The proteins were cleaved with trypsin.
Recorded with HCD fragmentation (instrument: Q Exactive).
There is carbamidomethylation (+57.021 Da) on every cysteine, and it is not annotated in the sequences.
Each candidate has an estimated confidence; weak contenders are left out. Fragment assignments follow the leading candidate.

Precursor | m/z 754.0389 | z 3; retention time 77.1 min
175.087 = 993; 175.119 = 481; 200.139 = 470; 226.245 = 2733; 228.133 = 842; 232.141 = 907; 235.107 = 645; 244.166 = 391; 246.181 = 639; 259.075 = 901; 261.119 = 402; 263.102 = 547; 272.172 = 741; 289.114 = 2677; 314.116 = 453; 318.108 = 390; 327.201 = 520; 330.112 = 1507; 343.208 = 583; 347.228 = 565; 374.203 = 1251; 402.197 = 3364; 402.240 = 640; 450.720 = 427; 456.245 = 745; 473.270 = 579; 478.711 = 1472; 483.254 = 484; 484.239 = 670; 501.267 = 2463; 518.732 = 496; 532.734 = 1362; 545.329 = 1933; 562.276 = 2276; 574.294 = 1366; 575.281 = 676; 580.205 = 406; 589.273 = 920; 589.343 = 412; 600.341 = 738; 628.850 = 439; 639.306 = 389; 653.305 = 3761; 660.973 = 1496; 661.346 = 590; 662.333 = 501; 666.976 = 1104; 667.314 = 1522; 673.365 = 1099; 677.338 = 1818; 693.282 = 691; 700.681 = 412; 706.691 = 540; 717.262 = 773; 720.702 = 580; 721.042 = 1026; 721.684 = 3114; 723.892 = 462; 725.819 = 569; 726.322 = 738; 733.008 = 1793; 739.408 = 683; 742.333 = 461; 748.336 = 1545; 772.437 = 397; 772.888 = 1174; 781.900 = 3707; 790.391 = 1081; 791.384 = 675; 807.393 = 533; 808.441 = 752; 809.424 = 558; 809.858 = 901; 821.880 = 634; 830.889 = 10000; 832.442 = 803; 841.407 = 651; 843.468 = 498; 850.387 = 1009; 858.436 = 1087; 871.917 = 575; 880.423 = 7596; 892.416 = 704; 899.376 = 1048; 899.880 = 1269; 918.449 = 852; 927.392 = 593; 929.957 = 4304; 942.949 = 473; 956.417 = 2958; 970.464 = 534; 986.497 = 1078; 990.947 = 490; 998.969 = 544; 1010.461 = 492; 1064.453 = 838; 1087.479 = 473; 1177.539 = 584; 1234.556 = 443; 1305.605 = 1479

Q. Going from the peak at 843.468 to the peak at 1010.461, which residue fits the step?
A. The observed gap, 166.993, agrees with the residue mass of serine (S) with phosphorylation, 166.998.

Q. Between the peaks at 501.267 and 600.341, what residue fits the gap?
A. Difference 99.074, in line with valine (V) (residue mass 99.068).

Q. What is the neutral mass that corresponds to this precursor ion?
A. 2259.095 Da = 3 × (m/z − 1.00728).

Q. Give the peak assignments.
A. 175.119: y(1); 272.172: y(2); 574.294: y(5); 673.365: y(6); 772.437: y(7); 843.468: y(8); 1010.461: y(9); 1234.556: y(11); 725.819: y(13) 2+; 830.889: y(15) 2+; 880.423: y(16) 2+; 929.957: y(17) 2+; 986.497: y(18) 2+; 289.114: b(3); 402.197: b(4); 501.267: b(5); 600.341: b(6); 781.900: y(15)-H3PO4 2+; 821.880: y(15)-H2O 2+; 871.917: y(16)-NH3 2+; 483.254: b(5)-H2O; 484.239: b(5)-NH3; 261.119: a(3); 374.203: a(4); 473.270: a(5); 327.201: NLV internal; 726.322: y(13) 2+ iso1

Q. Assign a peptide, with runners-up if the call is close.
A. SSNLVVPLTDSHS(ph)AVVSSQPR - 90% or SSNLVVPLTDS(ph)HSAVVSSQPR - 10%